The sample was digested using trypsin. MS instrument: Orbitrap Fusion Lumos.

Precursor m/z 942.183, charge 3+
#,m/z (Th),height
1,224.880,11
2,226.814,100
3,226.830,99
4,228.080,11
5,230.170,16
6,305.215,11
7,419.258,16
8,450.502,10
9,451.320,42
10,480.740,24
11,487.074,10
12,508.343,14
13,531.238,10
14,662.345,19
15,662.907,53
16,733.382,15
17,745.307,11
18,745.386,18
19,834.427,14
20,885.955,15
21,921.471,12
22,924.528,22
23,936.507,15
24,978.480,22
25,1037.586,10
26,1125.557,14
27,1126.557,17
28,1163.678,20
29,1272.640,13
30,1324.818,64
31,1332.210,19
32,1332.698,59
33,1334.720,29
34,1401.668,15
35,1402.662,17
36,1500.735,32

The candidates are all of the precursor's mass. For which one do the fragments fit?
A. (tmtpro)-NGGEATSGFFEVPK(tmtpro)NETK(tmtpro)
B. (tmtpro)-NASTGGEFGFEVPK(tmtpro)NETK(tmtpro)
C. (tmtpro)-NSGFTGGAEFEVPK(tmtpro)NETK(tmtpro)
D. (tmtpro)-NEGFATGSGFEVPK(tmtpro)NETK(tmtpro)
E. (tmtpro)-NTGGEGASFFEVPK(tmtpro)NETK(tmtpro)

Candidate A. Matched b and y ions by option: 13 for A, 9 for B, 8 for C, 8 for D and 9 for E.

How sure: almost certain, 99%
Annotation: cleaved tag 305.215, b1 419.258, y1 451.320, b4 662.345, y6++ 662.907, b5 733.382, b6 834.427, b7 921.471, p-NH3+++ 936.507, b8 978.480, y13-H2O++ 1037.586, b9 1125.557, b9 isotope 1126.557, b10 1272.640, y6 1324.818, b11 1401.668, b11 isotope 1402.662, b12 1500.735